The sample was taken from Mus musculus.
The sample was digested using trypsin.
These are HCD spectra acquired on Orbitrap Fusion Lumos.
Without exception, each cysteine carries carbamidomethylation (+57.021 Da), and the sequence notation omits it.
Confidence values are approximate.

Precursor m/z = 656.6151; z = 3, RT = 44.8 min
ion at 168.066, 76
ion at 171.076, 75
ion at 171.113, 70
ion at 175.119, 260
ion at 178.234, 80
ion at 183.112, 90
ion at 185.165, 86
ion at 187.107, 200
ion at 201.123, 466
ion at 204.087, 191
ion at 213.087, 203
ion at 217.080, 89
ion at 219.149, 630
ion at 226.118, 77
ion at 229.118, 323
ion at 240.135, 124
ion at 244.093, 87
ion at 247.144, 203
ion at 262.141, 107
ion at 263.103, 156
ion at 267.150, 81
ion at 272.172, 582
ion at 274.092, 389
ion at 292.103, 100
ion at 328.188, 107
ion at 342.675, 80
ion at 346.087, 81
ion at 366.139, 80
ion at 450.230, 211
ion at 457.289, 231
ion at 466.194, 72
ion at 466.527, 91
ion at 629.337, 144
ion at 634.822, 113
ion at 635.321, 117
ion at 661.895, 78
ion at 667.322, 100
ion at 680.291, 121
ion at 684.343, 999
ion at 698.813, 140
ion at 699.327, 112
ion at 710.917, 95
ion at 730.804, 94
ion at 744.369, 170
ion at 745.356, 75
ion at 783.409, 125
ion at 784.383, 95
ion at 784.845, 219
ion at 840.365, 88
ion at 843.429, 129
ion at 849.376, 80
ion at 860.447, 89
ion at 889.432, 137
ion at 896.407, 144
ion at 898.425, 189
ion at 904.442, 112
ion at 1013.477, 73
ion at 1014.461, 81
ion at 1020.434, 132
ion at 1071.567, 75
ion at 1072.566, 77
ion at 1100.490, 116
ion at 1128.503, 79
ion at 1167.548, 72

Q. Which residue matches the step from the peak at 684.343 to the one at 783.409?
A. With a residue mass of 99.068, valine (V) matches the gap of 99.066.

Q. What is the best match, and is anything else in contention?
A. VFFDTDDDDDVPHSTSR 99%

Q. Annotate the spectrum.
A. 175.119 [y1] | 450.230 [y4] | 684.343 [y6] | 342.675 [y6(2+)] | 783.409 [y7] | 247.144 [b2] | 667.322 [y6-NH3] | 219.149 [a2] | 346.087 [internal-DDD]

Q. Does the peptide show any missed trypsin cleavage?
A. None were missed.

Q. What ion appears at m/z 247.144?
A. The annotation at m/z 247.144 is b2, which stands for the first 2 residues (VF), charge 1+.